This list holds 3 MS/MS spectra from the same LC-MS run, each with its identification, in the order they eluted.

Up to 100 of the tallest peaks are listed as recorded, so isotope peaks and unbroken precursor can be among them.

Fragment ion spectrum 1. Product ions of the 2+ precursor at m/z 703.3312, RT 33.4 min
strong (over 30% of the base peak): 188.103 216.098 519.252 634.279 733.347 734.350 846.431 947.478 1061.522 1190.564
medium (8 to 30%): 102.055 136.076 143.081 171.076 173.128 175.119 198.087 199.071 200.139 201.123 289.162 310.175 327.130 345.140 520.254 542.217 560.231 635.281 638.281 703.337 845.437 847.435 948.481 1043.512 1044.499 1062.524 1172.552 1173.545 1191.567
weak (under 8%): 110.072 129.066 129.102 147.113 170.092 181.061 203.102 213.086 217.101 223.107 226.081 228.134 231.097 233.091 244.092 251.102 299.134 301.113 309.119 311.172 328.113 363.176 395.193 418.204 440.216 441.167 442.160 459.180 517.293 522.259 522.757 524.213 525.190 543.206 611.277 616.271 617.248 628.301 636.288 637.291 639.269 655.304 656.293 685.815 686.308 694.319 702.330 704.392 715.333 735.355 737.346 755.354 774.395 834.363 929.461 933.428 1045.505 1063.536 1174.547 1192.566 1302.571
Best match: NTENTLVDTENR (confidence 99%)
Modifications: none
Molecular formula: C55H92N18O25
Precursor mass error: -0.2 ppm
Bond coverage: 10 of 11
Stretches of unproven order: N1-T2
Peaks accounted for: 175.119 = y1, 289.162 = y2, 418.204 = y3, 519.252 = y4, 634.279 = y5, 733.347 = y6, 846.431 = y7, 947.478 = y8, 1061.522 = y9, 1190.564 = y10, 216.098 = b2, 345.140 = b3, 459.180 = b4, 560.231 = b5, 616.271 = y5-H2O, 617.248 = y5-NH3, 715.333 = y6-H2O, 929.461 = y8-H2O, 1043.512 = y9-H2O, 1044.499 = y9-NH3, 522.259 = y9-H2O^2, 1172.552 = y10-H2O, 1173.545 = y10-NH3, 198.087 = b2-H2O, 199.071 = b2-NH3, 327.130 = b3-H2O, 328.113 = b3-NH3, 442.160 = b4-NH3, 542.217 = b5-H2O, 543.206 = b5-NH3, 655.304 = b6-H2O, 656.293 = b6-NH3, 755.354 = b7-NH3, 188.103 = a2, 694.319 = p-H2O^2, 203.102 = internal-TE-CO, 213.086 = internal-TE-H2O, 226.081 = internal-EN-H2O, 231.097 = internal-TE, 244.092 = internal-EN, 102.055 = Imm-E, 217.101 = b2+i, 520.254 = y4+i, 522.757 = y9-H2O^2+i, 635.281 = y5+i, 636.288 = y5+2i, 734.350 = y6+i, 735.355 = y6+2i, 847.435 = y7+i, 948.481 = y8+i, 1045.505 = y9-NH3+i, 1062.524 = y9+i, 1063.536 = y9+2i, 1174.547 = y10-NH3+i, 1191.567 = y10+i, 1192.566 = y10+2i

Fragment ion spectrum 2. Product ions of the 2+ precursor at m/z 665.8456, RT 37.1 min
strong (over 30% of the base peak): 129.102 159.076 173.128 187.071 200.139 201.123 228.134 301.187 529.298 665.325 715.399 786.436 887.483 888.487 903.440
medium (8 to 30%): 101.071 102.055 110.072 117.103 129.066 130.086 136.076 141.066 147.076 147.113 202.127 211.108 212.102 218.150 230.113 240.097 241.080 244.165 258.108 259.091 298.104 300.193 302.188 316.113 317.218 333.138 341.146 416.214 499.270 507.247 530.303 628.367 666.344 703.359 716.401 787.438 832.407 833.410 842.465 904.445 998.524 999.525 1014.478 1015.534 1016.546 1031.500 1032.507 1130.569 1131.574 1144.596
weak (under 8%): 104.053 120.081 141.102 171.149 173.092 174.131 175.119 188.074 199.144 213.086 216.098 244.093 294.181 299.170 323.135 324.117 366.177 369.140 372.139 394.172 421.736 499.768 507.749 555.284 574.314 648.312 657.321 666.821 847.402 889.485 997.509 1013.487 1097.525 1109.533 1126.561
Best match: TVVQAEEQEVAK (confidence 99%)
Modifications: none
Molecular formula: C56H95N15O22
Precursor mass error: -0.7 ppm
Bond coverage: 9 of 11
Stretches of unproven order: T1-V2, Q8-E9
Peaks accounted for: 147.113 = y1, 218.150 = y2, 317.218 = y3, 574.314 = y5, 703.359 = y6, 832.407 = y7, 903.440 = y8, 1031.500 = y9, 1130.569 = y10, 201.123 = b2, 300.193 = b3, 1014.478 = b9, 129.102 = y1-H2O, 130.086 = y1-NH3, 200.139 = y2-H2O, 1013.487 = y9-H2O, 507.247 = y9-H2O^2, 173.128 = a2, 299.170 = internal-VQA, 101.071 = Imm-Q, 102.055 = Imm-E, 174.131 = a2+i, 202.127 = b2+i, 507.749 = y9-H2O^2+i, 833.410 = y7+i, 904.445 = y8+i, 1032.507 = y9+i, 1131.574 = y10+i
Probable second peptide in the scan: GEEQTASVIDGPK (2+), giving 187.071 = b2, 244.165 = y2, 301.187 = y3, 316.113 = b3, 416.214 = y4, 529.298 = y5, 628.367 = y6, 715.399 = y7, 786.436 = y8, 887.483 = y9

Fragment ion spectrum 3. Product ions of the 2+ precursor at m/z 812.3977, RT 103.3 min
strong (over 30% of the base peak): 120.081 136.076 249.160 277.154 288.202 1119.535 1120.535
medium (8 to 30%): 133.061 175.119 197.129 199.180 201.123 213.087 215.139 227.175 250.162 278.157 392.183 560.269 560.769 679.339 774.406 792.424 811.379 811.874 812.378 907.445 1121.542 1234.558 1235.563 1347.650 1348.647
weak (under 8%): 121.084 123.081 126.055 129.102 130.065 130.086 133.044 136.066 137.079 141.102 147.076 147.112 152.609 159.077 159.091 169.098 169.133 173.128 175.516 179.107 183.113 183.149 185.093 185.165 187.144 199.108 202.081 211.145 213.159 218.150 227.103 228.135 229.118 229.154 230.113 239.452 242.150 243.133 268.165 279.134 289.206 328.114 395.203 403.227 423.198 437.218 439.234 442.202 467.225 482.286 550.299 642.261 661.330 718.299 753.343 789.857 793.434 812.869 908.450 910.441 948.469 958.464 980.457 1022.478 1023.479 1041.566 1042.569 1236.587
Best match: LYLDPDDLEFDLR (confidence 99%)
Modifications: none
Molecular formula: C74H110N16O25
Precursor mass error: -1.2 ppm
Bond coverage: 11 of 12
Stretches of unproven order: L1-Y2
Peaks accounted for: 175.119 = y1, 288.202 = y2, 403.227 = y3, 550.299 = y4, 679.339 = y5, 792.424 = y6, 907.445 = y7, 1022.478 = y8, 1119.535 = y9, 560.269 = y9^2, 1234.558 = y10, 1347.650 = y11, 277.154 = b2, 661.330 = y5-H2O, 249.160 = a2, 185.093 = internal-DP-CO, 201.123 = internal-LD-CO, 213.087 = internal-DP, 215.139 = internal-LE-CO, 229.118 = internal-LD, 243.133 = internal-LE, 328.114 = internal-DPD, 392.183 = internal-YLD, 120.081 = Imm-F, 136.076 = Imm-Y, 121.084 = Imm-F+i, 137.079 = Imm-Y+i, 250.162 = a2+i, 278.157 = b2+i, 289.206 = y2+i, 560.769 = y9^2+i, 793.434 = y6+i, 908.450 = y7+i, 1023.479 = y8+i, 1120.535 = y9+i, 1121.542 = y9+2i, 1235.563 = y10+i, 1348.647 = y11+i

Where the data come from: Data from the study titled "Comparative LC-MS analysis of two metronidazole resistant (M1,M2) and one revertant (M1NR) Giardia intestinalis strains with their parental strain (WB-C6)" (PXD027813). The specimen is from Giardia lamblia ATCC 50803. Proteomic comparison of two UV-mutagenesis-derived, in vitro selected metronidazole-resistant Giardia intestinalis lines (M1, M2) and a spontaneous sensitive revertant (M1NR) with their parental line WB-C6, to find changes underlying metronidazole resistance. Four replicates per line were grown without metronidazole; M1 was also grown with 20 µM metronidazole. Recorded for this sample: material: trophozoite cells; medium: TYI-S-33; strain: WB-C6; genotype: parental, metronidazole sensitive. Protease: trypsin. Note that the data were acquired on Q Exactive Plus with HCD fragmentation.